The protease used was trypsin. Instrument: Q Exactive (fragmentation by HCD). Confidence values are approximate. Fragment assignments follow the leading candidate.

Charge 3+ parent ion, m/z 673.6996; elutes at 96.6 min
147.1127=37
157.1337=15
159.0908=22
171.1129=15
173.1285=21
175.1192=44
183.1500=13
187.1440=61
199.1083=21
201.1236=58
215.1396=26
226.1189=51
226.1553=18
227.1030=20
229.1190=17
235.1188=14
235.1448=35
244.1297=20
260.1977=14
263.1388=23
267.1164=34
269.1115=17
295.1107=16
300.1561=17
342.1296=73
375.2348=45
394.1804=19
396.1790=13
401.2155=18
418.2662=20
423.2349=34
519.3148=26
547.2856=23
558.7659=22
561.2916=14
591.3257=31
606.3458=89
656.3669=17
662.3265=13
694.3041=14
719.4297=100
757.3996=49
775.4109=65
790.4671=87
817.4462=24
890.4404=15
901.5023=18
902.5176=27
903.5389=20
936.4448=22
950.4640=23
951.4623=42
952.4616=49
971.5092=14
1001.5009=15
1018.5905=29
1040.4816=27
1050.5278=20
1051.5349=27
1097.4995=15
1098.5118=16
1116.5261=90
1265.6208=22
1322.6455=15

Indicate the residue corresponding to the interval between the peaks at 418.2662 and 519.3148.
Gap of 101.0486 observed, consistent with residue mass 101.0477 for threonine (T).

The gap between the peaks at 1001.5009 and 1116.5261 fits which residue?
The gap equals 115.0252 and corresponds to aspartate (D), which has a residue mass of 115.0269.

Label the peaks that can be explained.
147.1127: y(1)
260.1977: y(2)
418.2662: y(4)
519.3148: y(5)
606.3458: y(6)
719.4297: y(7)
790.4671: y(8)
215.1396: b(2)
423.2349: b(4)
591.3257: b(6)
775.4109: b(8)
1001.5009: b(10)
1116.5261: b(11)
558.7659: b(11)²⁺
201.1236: y(4)-NH3²⁺
757.3996: b(8)-H2O
1098.5118: b(11)-H2O
187.1440: a(2)
199.1083: internal PE-CO
227.1030: internal PE
229.1190: internal DL
235.1188: internal HP
300.1561: internal DLA
342.1296: internal PED

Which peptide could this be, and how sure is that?
LTAHPAPSPEDLALSTGTIK
Match probability: 99%

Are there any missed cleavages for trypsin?
It has none.

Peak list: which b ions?
b2, b4, b6, b8, b10 and b11.